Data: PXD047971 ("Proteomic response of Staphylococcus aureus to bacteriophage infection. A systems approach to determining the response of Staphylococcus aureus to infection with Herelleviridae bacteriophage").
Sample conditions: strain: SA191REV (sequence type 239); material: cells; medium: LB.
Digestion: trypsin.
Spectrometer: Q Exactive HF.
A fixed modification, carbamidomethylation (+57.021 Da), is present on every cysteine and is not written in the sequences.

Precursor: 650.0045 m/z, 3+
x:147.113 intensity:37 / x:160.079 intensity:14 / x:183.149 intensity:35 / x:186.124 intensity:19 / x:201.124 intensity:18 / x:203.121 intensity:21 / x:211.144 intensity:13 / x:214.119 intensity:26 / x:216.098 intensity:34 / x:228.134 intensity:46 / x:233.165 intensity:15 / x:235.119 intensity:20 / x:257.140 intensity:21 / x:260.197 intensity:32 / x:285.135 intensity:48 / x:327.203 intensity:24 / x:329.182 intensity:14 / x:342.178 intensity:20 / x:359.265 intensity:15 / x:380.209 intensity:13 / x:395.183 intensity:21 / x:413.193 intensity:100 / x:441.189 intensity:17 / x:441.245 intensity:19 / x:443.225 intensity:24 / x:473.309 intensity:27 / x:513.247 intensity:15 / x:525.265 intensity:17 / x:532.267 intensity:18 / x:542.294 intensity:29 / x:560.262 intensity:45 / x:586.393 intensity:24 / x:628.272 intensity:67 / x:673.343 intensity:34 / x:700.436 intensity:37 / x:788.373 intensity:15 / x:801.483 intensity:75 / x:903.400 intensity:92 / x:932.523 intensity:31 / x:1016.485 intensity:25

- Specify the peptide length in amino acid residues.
  Peptide length = 16 residues.

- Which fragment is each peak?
  147.11 = y1 +K, 260.20 = y2 +I, 359.27 = y3 +V, 473.31 = y4 +N, 586.39 = y5 +L, 700.44 = y6 +N, 801.48 = y7 +T, 932.52 = y8 +M, 413.19 = b3 +FQH, 560.26 = b4 +F, 673.34 = b5 +I, 788.37 = b6 +D, 903.40 = b7 +D, 1016.49 = b8 +I, 395.18 = b3-H2O, 532.27 = a4, 186.12 = internal NV-CO, 214.12 = internal NV, 216.10 = internal TN, 228.13 = internal NL, 257.14 = internal HF-CO, 285.14 = internal HF, 327.20 = internal LNV, 329.18 = internal TNL, 342.18 = internal NLN, 441.25 = internal NLNV, 443.23 = internal TNLN, 513.25 = internal HFID

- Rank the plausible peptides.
  #1 FQHFIDDIMTNLNVIK (confidence 99%)

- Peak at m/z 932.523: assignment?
  mz=932.523; ion=y8; description=the last 8 residues (MTNLNVIK), charge 1+

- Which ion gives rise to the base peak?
  At m/z 413.193 the ion is b3, which denotes the first 3 residues (FQH), charge 1+.

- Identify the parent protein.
  Carboxylesterase (QU38_03400, A0AA40MK82), residues 165 to 180 (not unique: other genes encoding it, 5).

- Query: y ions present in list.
  y1, y2, y3, y4, y5, y6, y7 and y8.